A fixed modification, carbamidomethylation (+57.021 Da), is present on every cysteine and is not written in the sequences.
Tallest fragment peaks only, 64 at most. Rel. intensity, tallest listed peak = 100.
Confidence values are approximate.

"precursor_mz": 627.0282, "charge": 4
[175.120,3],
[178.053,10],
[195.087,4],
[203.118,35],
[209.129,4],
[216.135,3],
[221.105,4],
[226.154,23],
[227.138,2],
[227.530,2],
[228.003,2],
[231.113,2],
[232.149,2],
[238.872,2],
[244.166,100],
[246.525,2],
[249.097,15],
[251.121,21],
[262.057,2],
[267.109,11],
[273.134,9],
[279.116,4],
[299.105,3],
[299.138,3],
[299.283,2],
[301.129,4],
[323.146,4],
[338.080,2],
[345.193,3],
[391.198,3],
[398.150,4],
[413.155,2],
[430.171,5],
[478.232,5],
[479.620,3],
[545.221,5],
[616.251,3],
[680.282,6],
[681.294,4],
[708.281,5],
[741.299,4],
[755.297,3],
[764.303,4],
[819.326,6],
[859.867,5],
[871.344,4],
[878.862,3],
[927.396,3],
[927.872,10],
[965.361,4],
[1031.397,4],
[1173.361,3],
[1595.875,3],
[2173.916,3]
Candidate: FMEHYYCFHGHQFSKFDPK
Certainty: 90%
Lower-ranked matches: none found
Mods: only the fixed ones
Molecular formula: C118H153N29O29S2
Calculated monoisotopic mass: 2504.0830 Da
Precursor error: +0.3 ppm
Share of listed intensity explained: 63%
Cleavages seen: 7 of 18
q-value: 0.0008
Protein match: Hemopexin (hpxa, A0A1S3PQV6)
Protein positions: 207-225
Residues the ladder does not order: F1-M2, E3-H4, C7-H11, F13-D17, P18-K19
Annotated peaks:
  244.166 y2+
  226.154 y2-H2O+
  251.121 a2+
  249.097 internal EH-H2O
  267.109 internal EH
  273.134 internal HY-CO
  819.326 b12++
  680.282 a5+
  708.281 b5+
  430.171 internal EHY
  478.232 internal SKFD
  545.221 b4+
  301.129 internal HY
  195.087 internal HG
  871.344 b6+
  398.150 internal MEH
  279.116 b2+
  323.146 internal GHQ
  755.297 b11++
  391.198 internal KFD
  216.135 internal SK
  227.138 y2-NH3+

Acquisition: The sample was obtained from Salmo salar. The study tested how diets with graded levels of black soldier fly larvae meal or paste, replacing part of the protein of a fishmeal and plant protein control diet, affect gut health, immune response and the skin mucus proteome of pre-smolt Atlantic salmon. Seven diets (two controls, three larvae meal levels, two larvae paste levels) were fed to triplicate tanks for seven weeks, and skin mucus from three fish per diet was analysed by label-free proteomics. Sample conditions: material: skin mucus; time: 7 weeks of feeding. The digesting enzyme was trypsin. Instrument: Q Exactive, HCD.